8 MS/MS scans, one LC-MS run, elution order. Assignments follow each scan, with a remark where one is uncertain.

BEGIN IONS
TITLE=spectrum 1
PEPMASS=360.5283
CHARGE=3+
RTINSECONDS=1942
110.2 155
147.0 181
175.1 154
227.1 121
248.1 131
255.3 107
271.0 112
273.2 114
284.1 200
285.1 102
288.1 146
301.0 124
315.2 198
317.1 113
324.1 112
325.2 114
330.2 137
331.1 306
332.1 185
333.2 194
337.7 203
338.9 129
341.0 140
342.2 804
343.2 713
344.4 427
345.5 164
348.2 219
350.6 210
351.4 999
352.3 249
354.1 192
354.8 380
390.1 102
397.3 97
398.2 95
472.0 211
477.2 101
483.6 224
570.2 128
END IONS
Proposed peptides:
1) HFGGGGGLLHK, confident
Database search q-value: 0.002
Taxon: Homo sapiens
Assignments: y1 = 147.0; y2 or y5^2+ = 284.1; b3-18 = 324.1; b3 or b8^2+ = 342.2; parent-18^3+ = 354.8; y3 = 397.3; b7 = 570.2

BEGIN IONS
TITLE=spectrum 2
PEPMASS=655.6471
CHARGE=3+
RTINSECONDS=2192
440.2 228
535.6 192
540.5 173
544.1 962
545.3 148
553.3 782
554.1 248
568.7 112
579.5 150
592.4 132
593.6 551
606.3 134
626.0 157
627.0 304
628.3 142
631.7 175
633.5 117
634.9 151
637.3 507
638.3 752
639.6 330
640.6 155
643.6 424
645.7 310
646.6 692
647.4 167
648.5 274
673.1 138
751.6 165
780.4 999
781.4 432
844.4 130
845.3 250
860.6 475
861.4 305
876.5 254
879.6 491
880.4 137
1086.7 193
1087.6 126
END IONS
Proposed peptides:
1) VNPHSLPDPEVN(deam)EQSSSK, tentative
2) VNPHSLPDPEVNEQ(deam)SSSK, doubtful
Assignments for the leading candidate: b10^2+ = 544.1; y10^2+ = 553.3; b11^2+ = 593.6; b6 = 648.5; y7 = 780.4; y7 M+1 = 781.4; b8 = 860.6; b8 M+1 = 861.4; y16^2+ = 876.5; y8 = 879.6; y8 M+1 = 880.4; b10 = 1086.7; b10 M+1 = 1087.6

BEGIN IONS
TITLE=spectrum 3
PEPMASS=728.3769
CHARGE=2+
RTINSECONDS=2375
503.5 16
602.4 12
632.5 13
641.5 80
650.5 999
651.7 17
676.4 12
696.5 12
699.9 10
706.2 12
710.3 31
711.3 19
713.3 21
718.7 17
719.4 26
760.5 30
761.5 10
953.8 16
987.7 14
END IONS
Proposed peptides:
1) GVPGGTGGLSAVSSGPR, fairly confident
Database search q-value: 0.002
Taxon: Homo sapiens
Assignments: y15-18^2+ = 641.5; y15^2+ = 650.5; parent-18^2+ = 719.4; y8 = 760.5; y8 M+1 = 761.5

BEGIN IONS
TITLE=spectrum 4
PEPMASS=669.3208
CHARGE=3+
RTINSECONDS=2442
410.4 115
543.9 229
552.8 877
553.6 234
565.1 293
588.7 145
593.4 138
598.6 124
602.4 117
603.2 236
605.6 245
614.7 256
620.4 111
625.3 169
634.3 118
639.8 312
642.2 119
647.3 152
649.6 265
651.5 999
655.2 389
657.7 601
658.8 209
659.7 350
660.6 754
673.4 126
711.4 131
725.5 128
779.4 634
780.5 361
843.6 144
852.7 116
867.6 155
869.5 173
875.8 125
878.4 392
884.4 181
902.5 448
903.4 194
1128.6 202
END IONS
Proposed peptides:
1) (ac)-VNPHSLPDPEVNEQSSSK, doubtful
Assignments: y10^2+ = 552.8; b10^2+ = 565.1; b11^2+ = 614.7; y6-18 = 647.3; b6-17 = 673.4; y7 = 779.4; y7 M+1 = 780.5; b15^2+ = 843.6; y16^2+ = 875.8; y8 = 878.4; b8-18 = 884.4; b8 = 902.5; b8 M+1 = 903.4; b10 = 1128.6

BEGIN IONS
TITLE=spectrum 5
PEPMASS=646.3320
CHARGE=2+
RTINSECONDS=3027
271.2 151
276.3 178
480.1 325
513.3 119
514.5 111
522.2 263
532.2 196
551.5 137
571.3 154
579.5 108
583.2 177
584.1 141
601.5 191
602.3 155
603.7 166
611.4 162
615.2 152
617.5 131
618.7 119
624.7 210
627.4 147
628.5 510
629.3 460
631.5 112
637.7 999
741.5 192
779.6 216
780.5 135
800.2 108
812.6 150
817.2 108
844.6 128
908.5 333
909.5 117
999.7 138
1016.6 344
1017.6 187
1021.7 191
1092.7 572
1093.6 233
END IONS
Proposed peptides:
1) AQALEDLAGFKE, confident
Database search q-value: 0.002
Taxon: Homo sapiens
Assignments: b3 = 271.2; y2 = 276.3; y4 = 480.1; b5 = 513.3; y5 = 551.5; b6 = 628.5; parent-18^2+ = 637.7; b7 = 741.5; y7 = 779.6; y7 M+1 = 780.5; b8 = 812.6; y8 = 908.5; y8 M+1 = 909.5; b10-17 = 999.7; b10 = 1016.6; b10 M+1 = 1017.6; y9 = 1021.7; y10 = 1092.7; y10 M+1 = 1093.6

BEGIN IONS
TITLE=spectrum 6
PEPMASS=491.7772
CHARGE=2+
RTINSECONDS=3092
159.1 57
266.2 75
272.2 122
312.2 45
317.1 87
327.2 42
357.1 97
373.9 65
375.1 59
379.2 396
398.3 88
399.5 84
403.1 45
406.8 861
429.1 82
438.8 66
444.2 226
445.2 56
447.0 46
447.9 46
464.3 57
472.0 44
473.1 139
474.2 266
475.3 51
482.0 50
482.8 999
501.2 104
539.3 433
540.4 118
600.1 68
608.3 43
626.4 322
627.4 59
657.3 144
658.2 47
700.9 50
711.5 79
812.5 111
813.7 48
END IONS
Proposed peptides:
1) GLWSGPLPR, confident
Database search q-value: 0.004
Taxon: Homo sapiens
Assignments: immonium W = 159.1; y2 = 272.2; b3 = 357.1; y7^2+ = 406.8; b4 = 444.2; b4 M+1 = 445.2; y4-18 = 464.3; parent-18^2+ = 482.8; b5 = 501.2; y5 = 539.3; y5 M+1 = 540.4; y6-18 = 608.3; y6 = 626.4; y6 M+1 = 627.4; b7 = 711.5; y7 = 812.5; y7 M+1 = 813.7

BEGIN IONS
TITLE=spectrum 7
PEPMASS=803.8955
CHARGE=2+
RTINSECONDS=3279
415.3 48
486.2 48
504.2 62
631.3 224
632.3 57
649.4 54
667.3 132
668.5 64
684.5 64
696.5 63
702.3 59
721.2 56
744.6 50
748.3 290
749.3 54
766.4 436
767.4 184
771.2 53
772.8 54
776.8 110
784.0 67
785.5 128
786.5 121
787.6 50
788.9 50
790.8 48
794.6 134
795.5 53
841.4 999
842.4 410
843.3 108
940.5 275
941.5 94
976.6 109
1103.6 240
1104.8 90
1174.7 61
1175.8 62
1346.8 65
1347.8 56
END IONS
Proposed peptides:
1) M(ox)ITAAYVPLPTYHN, confident
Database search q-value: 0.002
Taxon: Homo sapiens
Assignments: b5-18 = 486.2; b5 = 504.2; y5 = 631.3; y5 M+1 = 632.3; b6-18 = 649.4; b6 = 667.3; b6 M+1 = 668.5; y6 = 744.6; b7-18 = 748.3; b7-18 M+1 = 749.3; b7 = 766.4; b7 M+1 = 767.4; parent-18^2+ = 794.6; y7 = 841.4; y7 M+1 = 842.4; y8 = 940.5; y8 M+1 = 941.5; b9 = 976.6; y9 = 1103.6; y9 M+1 = 1104.8; y12 = 1346.8; y12 M+1 = 1347.8

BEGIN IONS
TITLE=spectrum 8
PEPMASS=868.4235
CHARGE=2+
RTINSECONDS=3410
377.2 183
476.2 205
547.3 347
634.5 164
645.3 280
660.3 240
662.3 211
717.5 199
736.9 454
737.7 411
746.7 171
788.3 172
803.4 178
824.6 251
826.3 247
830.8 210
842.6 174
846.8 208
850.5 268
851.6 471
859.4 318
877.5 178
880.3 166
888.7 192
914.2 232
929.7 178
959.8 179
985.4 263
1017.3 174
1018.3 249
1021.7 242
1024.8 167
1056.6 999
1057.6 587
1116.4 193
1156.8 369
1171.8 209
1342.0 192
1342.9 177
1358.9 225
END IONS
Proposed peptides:
1) YVMGNNPADLLAVDSR selected as M+1, fairly confident
Taxon: Homo sapiens
Assignments: y3 = 377.2; y4 = 476.2; y5 = 547.3; y6 = 660.3; b6-17 = 662.3; y14^2+ = 736.9; y10 = 1056.6; y10 M+1 = 1057.6

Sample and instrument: Taxon: Homo sapiens. Digestion: trypsin. Acquisition: CID on LTQ Orbitrap Velos. The fragment scans are low resolution (about ±0.5 m/z).